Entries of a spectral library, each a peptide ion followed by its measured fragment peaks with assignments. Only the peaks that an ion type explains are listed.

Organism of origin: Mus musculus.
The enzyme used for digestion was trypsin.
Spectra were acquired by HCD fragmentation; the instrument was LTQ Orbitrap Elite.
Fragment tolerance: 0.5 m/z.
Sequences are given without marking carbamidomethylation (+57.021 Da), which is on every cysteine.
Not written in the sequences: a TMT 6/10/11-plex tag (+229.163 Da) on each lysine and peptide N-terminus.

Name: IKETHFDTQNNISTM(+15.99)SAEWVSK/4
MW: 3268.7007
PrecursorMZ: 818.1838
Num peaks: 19
110.07 9 immonium H
159.09 68 immonium W
376.28 20 y1
463.31 100 y2
534.35 18 b5(2+)
562.38 60 y3
596.32 39 b11(3+)
607.89 13 b6(2+)
665.41 51 b7(2+)
715.94 20 b8(2+)
748.49 24 y4
779.97 19 b9(2+)
837.00 34 b10(2+)
877.54 19 y5
894.03 41 b11(2+)
903.62 10 b19(3+)
948.59 11 y6
950.58 24 b12(2+)
1035.62 12 y7
Estimated confidence: firm

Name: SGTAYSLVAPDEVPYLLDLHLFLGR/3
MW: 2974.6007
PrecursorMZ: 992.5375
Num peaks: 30
110.07 16 immonium H
136.08 30 immonium Y
175.12 22 y1
345.23 12 y3
374.21 16 b2
398.71 11 b6(2+)
475.28 18 b3
492.30 16 y4
546.31 47 b4
547.33 12 b4 isotope
605.40 24 y5
681.40 11 a5
709.40 46 b5
742.47 21 y6
768.44 12 a6
778.28 12 y13(2+) or b6-H2O
796.44 100 b6
797.44 29 b6 isotope
855.56 52 y7
856.56 20 y7 isotope
891.52 11 b7-H2O or y15-H2O(2+)
909.54 76 b7
910.54 27 b7 isotope
970.59 12 y8
1008.62 50 b8
1079.67 27 b9
1080.68 18 b9 isotope
1083.70 18 y9
1196.80 15 y10
1456.97 61 y12
Estimated confidence: firm